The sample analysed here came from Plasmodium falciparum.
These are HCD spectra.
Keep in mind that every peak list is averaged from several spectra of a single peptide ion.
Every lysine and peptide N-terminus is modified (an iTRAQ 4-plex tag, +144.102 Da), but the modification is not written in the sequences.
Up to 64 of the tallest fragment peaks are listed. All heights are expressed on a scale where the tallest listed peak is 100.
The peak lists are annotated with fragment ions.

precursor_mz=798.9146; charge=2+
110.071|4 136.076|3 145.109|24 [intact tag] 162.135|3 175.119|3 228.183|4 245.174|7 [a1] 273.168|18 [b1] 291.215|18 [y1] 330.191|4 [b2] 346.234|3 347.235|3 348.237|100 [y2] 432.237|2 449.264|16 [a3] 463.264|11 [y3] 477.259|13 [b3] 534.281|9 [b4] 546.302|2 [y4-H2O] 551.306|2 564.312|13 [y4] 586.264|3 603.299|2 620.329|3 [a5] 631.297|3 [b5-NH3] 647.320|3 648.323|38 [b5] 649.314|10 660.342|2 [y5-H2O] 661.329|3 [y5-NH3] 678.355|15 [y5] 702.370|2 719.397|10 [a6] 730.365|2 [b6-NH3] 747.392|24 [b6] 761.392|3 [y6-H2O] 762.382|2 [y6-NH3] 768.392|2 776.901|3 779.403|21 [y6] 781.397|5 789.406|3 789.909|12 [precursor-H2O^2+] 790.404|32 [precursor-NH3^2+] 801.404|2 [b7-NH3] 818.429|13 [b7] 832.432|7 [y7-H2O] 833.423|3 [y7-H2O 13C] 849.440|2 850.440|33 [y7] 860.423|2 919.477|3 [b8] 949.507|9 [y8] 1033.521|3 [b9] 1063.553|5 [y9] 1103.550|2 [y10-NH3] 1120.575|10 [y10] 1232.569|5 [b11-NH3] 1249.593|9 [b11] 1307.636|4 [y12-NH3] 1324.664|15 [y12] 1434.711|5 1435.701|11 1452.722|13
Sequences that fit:
#1 QGFGNVATNTDGK	0.99
Mods: only the fixed ones; Theoretical neutral mass: 1595.8147 Da; Intensity explained: 85%